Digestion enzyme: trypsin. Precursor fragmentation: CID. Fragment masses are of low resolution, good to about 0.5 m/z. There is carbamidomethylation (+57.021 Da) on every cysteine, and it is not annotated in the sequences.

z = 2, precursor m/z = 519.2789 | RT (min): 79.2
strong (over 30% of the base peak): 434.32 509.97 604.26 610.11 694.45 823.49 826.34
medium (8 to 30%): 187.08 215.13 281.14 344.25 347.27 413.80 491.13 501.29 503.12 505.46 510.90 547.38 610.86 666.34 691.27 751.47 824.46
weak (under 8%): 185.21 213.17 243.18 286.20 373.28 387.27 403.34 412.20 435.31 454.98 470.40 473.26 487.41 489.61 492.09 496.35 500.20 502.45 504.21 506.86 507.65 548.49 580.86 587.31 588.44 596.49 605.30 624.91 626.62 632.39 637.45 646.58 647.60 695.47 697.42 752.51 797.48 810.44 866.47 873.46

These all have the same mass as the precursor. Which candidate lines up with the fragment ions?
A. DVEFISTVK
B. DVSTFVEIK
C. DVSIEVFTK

Pick A, DVEFISTVK. Per candidate, the matched b and y ions number 11 for A, 4 for B and 3 for C.

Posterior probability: 0.99
Peaks accounted for: 347.27 -> y3 +TVK, 434.32 -> y4 +S, 547.38 -> y5 +I, 694.45 -> y6 +F, 823.49 -> y7 +E, 215.13 -> b2 +DV, 344.25 -> b3 +E, 491.13 -> b4 +F, 604.26 -> b5 +I, 691.27 -> b6 +S, 473.26 -> b4-H2O, 873.46 -> b8-H2O, 187.08 -> a2, 509.97 -> precursor-H2O++, 435.31 -> y4 isotope, 492.09 -> b4 isotope, 548.49 -> y5 isotope, 605.30 -> b5 isotope, 695.47 -> y6 isotope, 824.46 -> y7 isotope